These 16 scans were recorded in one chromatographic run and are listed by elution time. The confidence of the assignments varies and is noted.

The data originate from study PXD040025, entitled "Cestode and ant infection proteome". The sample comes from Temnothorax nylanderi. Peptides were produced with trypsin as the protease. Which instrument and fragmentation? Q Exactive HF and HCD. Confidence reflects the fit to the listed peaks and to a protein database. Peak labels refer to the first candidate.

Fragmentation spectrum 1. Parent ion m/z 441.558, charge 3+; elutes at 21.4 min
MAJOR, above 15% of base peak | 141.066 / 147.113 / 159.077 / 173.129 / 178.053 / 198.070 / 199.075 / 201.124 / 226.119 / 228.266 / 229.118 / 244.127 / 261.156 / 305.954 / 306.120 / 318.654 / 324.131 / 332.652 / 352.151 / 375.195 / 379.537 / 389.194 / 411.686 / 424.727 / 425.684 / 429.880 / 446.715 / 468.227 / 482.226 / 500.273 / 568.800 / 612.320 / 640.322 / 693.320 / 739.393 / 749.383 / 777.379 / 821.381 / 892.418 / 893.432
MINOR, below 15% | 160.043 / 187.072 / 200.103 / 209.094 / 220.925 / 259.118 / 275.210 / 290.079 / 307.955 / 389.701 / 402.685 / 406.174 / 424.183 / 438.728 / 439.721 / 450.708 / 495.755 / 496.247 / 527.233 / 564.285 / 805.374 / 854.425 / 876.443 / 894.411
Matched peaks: 147.11 y1, 159.08 a2, 187.07 b2, 244.13 y2-NH3, 261.16 y2, 306.12 b3-H2O, 324.13 b3, 352.15 b6²⁺, 379.54 y9³⁺, 425.68 b7²⁺, 482.23 b8²⁺, 500.27 y8²⁺, 568.80 y9²⁺
Peptide matches:
#1 GEHGQH(cam)FIVNK [likely, 70%]
#2 another sequence or form [unlikely, 30%]

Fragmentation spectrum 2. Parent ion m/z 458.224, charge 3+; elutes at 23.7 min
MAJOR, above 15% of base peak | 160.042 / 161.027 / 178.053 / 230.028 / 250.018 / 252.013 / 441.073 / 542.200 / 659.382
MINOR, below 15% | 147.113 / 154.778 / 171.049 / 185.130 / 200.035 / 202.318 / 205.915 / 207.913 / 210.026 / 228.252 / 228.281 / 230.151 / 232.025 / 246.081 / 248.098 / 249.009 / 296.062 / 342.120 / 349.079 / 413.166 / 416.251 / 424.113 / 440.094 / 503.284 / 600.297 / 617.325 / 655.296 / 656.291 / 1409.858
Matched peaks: 147.11 y1, 342.12 b2, 413.17 b3, 416.25 y4, 503.28 y5, 542.20 b4, 600.30 y6-NH3, 617.33 y6, 655.30 b5
Peptide matches:
#1 (cam)-M(ox)HAEITNSPTAK [unlikely, 25%]
#2 M(ox)H(cam)AEITNSPTAK [unlikely, 10%]
#3 another sequence or form [likely, 65%]
Positional isomers that this scan does not fully resolve.

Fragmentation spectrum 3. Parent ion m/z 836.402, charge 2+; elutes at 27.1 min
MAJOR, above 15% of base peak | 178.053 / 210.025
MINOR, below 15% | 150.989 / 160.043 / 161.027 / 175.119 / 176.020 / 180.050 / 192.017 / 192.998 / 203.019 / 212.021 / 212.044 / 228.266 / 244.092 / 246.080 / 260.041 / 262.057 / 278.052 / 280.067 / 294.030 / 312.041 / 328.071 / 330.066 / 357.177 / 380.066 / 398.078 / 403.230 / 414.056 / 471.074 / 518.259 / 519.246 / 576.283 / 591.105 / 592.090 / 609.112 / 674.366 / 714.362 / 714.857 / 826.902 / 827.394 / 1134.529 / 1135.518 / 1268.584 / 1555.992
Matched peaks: 175.12 y1, 244.09 b2, 357.18 b3, 403.23 y3, 518.26 y4, 519.25 y8-NH3²⁺, 576.28 y9²⁺, 674.37 y5, 714.36 y11²⁺, 714.86 y11²⁺ M+1, 826.90 p-H2O²⁺, 827.39 p-NH3²⁺, 1134.53 y9-NH3, 1135.52 b9-H2O, 1268.58 b10
Peptide matches:
#1 NEIYPHQDRDVER as its M+1 isotope [confident, 99%]
Formula: C70H107N23O25

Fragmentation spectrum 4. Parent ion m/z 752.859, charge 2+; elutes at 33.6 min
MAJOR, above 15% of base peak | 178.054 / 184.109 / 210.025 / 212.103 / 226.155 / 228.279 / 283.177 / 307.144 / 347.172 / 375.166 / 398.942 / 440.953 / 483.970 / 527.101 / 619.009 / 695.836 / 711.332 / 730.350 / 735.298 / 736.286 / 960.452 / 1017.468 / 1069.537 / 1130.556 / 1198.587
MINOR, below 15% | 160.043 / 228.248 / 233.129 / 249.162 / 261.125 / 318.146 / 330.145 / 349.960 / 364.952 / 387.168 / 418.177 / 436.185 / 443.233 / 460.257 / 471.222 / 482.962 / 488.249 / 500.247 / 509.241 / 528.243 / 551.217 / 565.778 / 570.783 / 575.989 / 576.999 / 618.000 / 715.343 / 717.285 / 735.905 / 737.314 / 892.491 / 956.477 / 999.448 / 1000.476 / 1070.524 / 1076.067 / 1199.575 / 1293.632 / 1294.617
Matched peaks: 184.11 a2, 212.10 b2, 226.16 internal PK, 233.13 internal PY-CO, 261.13 internal PY, 283.18 internal GPK, 307.14 y2, 347.17 a3, 375.17 b3, 418.18 y3-H2O, 436.19 y3, 460.26 a4, 488.25 b4, 509.24 y9²⁺, 551.22 y4, 565.78 y10²⁺, 695.84 y12²⁺, 717.29 y6-H2O, 735.30 y6, 960.45 y8, 999.45 y9-H2O, 1017.47 y9, 1069.54 b10, 1130.56 y10, 1198.59 b11, 1293.63 y11
Peptide matches:
#1 (cam)-GPYLGPKPSDEC(cam)K [probable, 85%]
#2 another sequence or form [unlikely, 15%]
Formula: C65H101N17O22S

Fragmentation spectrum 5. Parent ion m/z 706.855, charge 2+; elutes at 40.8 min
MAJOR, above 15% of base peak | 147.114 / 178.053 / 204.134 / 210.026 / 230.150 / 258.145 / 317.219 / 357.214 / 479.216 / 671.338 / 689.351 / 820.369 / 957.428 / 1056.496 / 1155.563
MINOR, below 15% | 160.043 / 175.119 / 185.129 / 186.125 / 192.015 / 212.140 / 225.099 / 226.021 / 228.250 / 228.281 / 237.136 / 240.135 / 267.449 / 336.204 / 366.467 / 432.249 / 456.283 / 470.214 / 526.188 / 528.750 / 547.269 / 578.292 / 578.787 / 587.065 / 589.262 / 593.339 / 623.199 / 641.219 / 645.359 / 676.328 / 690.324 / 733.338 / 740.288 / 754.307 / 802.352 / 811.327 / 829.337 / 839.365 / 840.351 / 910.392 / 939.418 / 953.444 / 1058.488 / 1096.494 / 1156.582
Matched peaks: 147.11 y1, 186.13 y2-H2O, 204.13 y2, 225.10 internal HS, 230.15 a2, 237.14 internal VH, 240.14 b2-H2O, 258.15 b2, 317.22 y3, 336.20 internal VVH, 357.21 b3, 432.25 y4, 456.28 b4, 470.21 y9-H2O²⁺, 479.22 y9²⁺, 528.75 y10²⁺, 547.27 y5, 578.29 y11²⁺, 593.34 b5, 733.34 y7, 802.35 y8-H2O, 820.37 y8, 939.42 y9-H2O, 957.43 y9, 1056.50 y10, 1096.49 b10, 1155.56 y11
Peptide matches:
#1 (cam)-SIVVHSGEDDLGK [likely, 70%]
#2 another sequence or form [unlikely, 30%]

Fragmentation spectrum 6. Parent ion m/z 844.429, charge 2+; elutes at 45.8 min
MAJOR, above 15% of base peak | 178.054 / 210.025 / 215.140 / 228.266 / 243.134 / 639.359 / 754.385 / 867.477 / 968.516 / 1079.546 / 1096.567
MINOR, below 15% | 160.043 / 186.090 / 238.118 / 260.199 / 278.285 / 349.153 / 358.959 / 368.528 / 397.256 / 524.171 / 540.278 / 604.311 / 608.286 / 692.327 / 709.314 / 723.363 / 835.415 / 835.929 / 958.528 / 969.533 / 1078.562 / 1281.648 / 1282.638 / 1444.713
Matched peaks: 186.09 internal GQ, 215.14 a2, 243.13 b2, 260.20 y2, 349.15 internal YGQ, 397.26 y3, 540.28 y9-NH3²⁺, 604.31 y10-NH3²⁺, 639.36 y5, 754.39 y6, 835.42 p-NH3²⁺, 867.48 y7, 968.52 y8, 1078.56 y9-H2O, 1079.55 y9-NH3, 1096.57 y9, 1281.65 y11, 1444.71 y12
Peptide matches:
#1 LEYGQQTIDNQHLK as its M+1 isotope [confident, 99%]
Formula: C73H115N21O25

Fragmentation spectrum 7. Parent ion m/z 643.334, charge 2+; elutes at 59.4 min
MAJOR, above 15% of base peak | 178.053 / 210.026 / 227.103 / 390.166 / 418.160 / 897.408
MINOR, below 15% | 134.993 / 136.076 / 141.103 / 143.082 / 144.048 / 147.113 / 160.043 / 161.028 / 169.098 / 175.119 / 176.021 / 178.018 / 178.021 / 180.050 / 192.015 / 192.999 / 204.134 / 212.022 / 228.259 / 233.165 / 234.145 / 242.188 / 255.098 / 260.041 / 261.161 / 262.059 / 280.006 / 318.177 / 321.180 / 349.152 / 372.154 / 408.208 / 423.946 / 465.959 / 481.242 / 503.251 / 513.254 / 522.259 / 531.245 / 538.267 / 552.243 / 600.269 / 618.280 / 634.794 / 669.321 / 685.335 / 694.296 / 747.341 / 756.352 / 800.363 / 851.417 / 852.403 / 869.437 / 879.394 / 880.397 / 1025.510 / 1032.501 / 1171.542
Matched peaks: none made
Peptide matches: unidentified

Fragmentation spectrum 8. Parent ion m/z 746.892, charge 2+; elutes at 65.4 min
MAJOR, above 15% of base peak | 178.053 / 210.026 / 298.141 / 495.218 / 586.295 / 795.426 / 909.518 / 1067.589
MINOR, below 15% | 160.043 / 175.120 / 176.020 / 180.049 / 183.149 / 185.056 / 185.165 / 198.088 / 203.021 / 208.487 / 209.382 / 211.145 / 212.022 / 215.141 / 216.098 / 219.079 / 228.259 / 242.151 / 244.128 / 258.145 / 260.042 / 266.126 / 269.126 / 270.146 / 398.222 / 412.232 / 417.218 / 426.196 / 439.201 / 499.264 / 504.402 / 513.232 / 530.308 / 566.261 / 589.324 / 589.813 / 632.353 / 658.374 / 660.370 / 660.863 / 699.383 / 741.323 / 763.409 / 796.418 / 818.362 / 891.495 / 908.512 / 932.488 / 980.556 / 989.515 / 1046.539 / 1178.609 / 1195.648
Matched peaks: 183.15 internal PL-CO, 185.06 b2, 198.09 internal QS-H2O, 211.15 internal PL, 216.10 internal QS, 242.15 internal IQ, 258.15 y2-NH3, 266.13 internal HQ, 270.15 a3, 298.14 b3, 398.22 y7-NH3²⁺, 412.23 y3, 426.20 b4, 495.22 b5-H2O, 499.26 y4, 513.23 b5, 566.26 b6-H2O, 586.30 y5, 589.32 y11-H2O²⁺, 589.81 y11-NH3²⁺, 699.38 y6, 909.52 y8, 980.56 y9, 1067.59 y10, 1195.65 y11
Peptide matches:
#1 SD(-h2o)IQSAPLLSSHQK [possible, 45%]
#2 S(-h2o)DIQSAPLLSSHQK [possible, 40%]
Positional isomers that this scan does not fully resolve.

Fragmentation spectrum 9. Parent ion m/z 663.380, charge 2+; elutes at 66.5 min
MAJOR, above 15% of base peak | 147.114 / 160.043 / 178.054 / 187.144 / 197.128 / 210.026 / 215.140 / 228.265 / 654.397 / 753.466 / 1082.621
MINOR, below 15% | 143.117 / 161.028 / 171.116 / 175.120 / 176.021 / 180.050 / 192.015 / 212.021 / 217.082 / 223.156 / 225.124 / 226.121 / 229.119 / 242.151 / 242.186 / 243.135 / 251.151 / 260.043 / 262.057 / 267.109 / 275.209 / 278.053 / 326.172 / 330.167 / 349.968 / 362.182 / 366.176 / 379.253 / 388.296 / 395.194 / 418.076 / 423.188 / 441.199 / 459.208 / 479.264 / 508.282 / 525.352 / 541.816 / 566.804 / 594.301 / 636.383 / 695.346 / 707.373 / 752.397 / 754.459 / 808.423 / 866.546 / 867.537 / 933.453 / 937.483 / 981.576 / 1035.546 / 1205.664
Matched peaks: 147.11 y1, 215.14 a2, 225.12 b2-H2O, 243.14 b2, 275.21 y2, 326.17 b3-H2O, 330.17 internal LTD, 366.18 internal VEH, 388.30 y3, 441.20 b4-H2O, 459.21 b4, 479.26 internal LVEH, 525.35 y4, 541.82 y9²⁺, 636.38 y5-H2O, 654.40 y5, 753.47 y6, 866.55 y7, 981.58 y8, 1082.62 y9
Peptide matches:
#1 ELTDLVEHLKK as its M+1 isotope [confident, 99%]
Formula: C59H101N15O19

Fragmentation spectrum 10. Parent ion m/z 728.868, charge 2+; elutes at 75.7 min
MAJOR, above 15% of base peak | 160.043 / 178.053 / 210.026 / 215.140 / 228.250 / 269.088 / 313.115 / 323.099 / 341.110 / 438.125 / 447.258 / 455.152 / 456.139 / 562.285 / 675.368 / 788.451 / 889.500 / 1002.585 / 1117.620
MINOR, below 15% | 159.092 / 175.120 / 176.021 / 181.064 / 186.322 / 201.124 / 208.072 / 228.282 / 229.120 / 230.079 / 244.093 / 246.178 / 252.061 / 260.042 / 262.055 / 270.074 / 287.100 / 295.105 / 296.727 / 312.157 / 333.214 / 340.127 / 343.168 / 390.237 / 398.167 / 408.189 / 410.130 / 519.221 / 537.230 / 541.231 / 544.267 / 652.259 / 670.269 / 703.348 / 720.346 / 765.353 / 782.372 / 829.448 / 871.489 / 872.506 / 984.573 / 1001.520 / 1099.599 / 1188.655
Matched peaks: 201.12 internal DI-CO, 215.14 internal IT, 229.12 internal DI, 230.08 internal DGG, 244.09 internal GAD, 246.18 y2, 252.06 b3-NH3, 269.09 b3, 323.10 b4-NH3, 333.21 y3, 340.13 b4, 390.24 y4, 438.13 b5-NH3, 447.26 y5, 455.15 b5, 544.27 y6-H2O, 562.29 y6, 652.26 b7-NH3, 675.37 y7, 720.35 p-NH3²⁺, 765.35 b8-NH3, 782.37 b8, 788.45 y8, 871.49 y9-H2O, 889.50 y9, 984.57 y10-H2O, 1002.59 y10, 1099.60 y11-H2O, 1117.62 y11, 1188.66 y12
Peptide matches:
#1 D(-h2o)NGADITLIDGGSVK [possible, 50%]
#2 DNGAD(-h2o)ITLIDGGSVK [unlikely, 20%]
#3 another sequence or form [unlikely, 30%]
Positional isomers that this scan does not fully resolve.

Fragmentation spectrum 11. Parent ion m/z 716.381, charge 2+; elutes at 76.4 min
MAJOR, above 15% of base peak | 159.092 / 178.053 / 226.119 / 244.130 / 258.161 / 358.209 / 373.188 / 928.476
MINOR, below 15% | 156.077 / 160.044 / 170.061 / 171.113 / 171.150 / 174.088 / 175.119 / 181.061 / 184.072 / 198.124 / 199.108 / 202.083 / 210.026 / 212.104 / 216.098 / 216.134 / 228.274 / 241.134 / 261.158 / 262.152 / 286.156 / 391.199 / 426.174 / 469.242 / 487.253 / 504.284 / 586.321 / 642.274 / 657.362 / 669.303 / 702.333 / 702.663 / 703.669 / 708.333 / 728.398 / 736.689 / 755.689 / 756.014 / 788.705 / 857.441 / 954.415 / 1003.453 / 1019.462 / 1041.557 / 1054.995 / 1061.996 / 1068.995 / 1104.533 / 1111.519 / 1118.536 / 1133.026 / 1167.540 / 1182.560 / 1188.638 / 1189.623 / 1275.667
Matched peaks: 171.11 internal AV, 212.10 internal PN, 216.13 a2, 226.12 b2-H2O, 244.13 b2, 261.16 y2, 358.21 y3, 373.19 b3-H2O, 391.20 b3, 469.24 y4-H2O, 487.25 y4, 504.28 b4, 586.32 y5, 657.36 y6, 728.40 y7, 857.44 y8, 928.48 y9, 1041.56 y10, 1188.64 y11, 1275.67 y12
Peptide matches:
#1 (cam)-VSFIAEAAVEPNK [probable, 85%]
#2 another sequence or form [unlikely, 15%]
Formula: C64H102N16O21

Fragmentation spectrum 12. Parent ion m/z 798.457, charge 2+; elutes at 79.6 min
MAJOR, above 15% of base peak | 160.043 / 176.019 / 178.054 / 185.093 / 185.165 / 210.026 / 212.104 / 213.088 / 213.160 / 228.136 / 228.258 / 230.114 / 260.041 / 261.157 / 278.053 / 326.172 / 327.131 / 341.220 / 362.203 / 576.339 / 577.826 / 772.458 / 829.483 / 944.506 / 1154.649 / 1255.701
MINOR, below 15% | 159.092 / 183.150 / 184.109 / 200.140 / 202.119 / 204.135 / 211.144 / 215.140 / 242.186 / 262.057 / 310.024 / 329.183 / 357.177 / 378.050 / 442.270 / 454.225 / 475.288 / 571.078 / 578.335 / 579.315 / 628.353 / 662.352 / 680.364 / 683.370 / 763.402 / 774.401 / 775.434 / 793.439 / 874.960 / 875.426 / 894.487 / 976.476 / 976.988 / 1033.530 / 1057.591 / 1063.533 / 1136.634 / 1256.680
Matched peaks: none made
Peptide matches: unassigned

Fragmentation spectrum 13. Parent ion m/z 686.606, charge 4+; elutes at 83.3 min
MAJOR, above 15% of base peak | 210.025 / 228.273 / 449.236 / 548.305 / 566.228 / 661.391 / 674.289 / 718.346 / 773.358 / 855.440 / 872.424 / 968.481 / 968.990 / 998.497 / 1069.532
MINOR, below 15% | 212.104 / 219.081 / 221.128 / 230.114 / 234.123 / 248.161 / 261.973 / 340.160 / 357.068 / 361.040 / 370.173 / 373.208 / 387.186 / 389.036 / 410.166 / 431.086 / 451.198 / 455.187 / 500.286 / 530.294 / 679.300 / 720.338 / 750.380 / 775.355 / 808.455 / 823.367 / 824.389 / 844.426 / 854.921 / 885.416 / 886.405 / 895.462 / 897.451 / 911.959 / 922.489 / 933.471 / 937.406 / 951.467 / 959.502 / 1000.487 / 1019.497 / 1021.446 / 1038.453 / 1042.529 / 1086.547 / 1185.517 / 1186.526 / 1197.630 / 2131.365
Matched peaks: 221.13 a2, 248.16 y2, 340.16 internal PNQ, 449.24 y5, 455.19 internal PNQD, 530.29 y6-H2O, 548.31 y6, 661.39 y7, 808.46 y8, 854.92 b15²⁺, 885.42 b7, 968.48 b17²⁺, 968.99 b17²⁺ M+1, 998.50 b8, 1069.53 b9, 1197.63 b10
Peptide matches:
#1 FTLEH(cam)EAIAKPNQDGLNFIVGGSTK [unlikely, 20%]
#2 (cam)-FTLEHEAIAKPNQDGLNFIVGGSTK [unlikely, 10%]
#3 another sequence or form [likely, 70%]
Positional isomers that this scan does not fully resolve.

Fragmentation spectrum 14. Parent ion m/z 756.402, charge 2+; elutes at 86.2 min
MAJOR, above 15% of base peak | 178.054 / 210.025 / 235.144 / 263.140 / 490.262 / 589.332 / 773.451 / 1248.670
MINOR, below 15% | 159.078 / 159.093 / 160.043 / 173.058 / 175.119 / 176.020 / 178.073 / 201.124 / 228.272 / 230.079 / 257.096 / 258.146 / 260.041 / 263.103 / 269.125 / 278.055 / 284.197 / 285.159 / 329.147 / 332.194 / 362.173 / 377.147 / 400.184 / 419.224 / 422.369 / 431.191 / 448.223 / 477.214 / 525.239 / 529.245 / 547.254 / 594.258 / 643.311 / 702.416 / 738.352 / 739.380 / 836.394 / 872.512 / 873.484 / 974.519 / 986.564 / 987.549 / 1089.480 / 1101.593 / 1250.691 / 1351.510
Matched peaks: 159.08 internal AS, 230.08 internal DN, 235.14 a2, 258.15 y2-NH3, 263.10 internal FD, 263.14 b2, 284.20 internal VAL, 329.15 internal DNV, 332.19 y3, 362.17 internal VFD, 377.15 internal FDN, 400.18 internal DNVA, 419.22 y4, 490.26 y5, 525.24 b4, 589.33 y6, 702.42 y7, 738.35 b6, 773.45 y8, 872.51 y9, 986.56 y10, 1101.59 y11, 1248.67 y12
Peptide matches:
#1 YVFDNVALVASGQK as its M+1 isotope [confident, 99%]
Formula: C69H107N17O21

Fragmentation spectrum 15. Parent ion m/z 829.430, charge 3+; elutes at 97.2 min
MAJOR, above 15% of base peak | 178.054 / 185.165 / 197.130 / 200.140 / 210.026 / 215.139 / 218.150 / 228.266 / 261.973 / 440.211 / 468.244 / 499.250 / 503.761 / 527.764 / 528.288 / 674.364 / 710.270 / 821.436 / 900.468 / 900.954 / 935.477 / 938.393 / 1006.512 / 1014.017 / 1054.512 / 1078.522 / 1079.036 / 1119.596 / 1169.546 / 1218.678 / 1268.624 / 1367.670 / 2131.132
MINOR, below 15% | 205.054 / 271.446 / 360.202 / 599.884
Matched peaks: 200.14 y2-H2O, 218.15 y2, 468.24 b8²⁺, 499.25 y8²⁺, 503.76 b9²⁺, 527.76 y9²⁺, 674.36 b6, 821.44 b7, 935.48 b8, 1006.51 b9, 1014.02 b18²⁺, 1054.51 y9, 1078.52 b19²⁺, 1119.60 b10, 1169.55 y10, 1218.68 b11, 1268.62 y11, 1367.67 y12
Peptide matches:
#1 RLEAFGFNALVVDGH(cam)DVEELAK [possible, 50%]
#2 RLEAFGFNALVVDGHDVE(cam)ELAK [unlikely, 10%]
#3 RLEAFGFNALVVDGHD(cam)VEELAK [unlikely, 5%]
#4 another sequence or form [unlikely, 35%]
Positional isomers that this scan does not fully resolve.

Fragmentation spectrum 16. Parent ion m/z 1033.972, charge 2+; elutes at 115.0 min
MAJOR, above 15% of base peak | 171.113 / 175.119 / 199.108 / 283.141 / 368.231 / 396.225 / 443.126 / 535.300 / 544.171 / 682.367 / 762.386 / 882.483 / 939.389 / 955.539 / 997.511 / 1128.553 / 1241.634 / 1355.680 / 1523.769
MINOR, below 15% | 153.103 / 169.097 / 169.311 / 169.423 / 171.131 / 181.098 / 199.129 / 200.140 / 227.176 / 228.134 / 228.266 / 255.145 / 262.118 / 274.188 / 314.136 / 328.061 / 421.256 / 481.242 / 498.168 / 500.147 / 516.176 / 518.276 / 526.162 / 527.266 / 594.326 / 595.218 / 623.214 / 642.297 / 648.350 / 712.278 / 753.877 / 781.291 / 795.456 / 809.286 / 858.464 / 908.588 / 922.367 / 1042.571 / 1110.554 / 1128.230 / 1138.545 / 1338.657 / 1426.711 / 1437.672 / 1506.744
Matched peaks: 169.10 internal PA, 171.11 internal PT-CO, 175.12 y1, 181.10 internal PT-H2O, 199.11 internal PT, 200.14 internal NI-CO, 228.13 internal NI, 262.12 internal FN, 274.19 y2, 283.14 internal PAN, 314.14 internal DPT, 328.06 b3-H2O, 396.23 internal PANI, 421.26 y3, 443.13 b4, 481.24 internal PTPAN, 516.18 a5, 518.28 y4-NH3, 526.16 b5-H2O, 527.27 internal PANIM, 535.30 y4, 544.17 b5, 594.33 internal PTPANI, 623.21 b6-H2O, 642.30 internal PANIMD, 682.37 y5, 753.88 y13-NH3²⁺, 762.39 y13²⁺, 795.46 y6, 882.48 y7, 922.37 b9-NH3, 939.39 b9, 997.51 y8, 1128.55 y9, 1241.63 y10, 1338.66 y11-NH3, 1355.68 y11, 1426.71 y12, 1506.74 y13-NH3, 1523.77 y13
Peptide matches:
#1 C(pyrocam)SDPTPANIMDSIFNFVR [likely, 70%]
#2 another sequence or form [unlikely, 30%]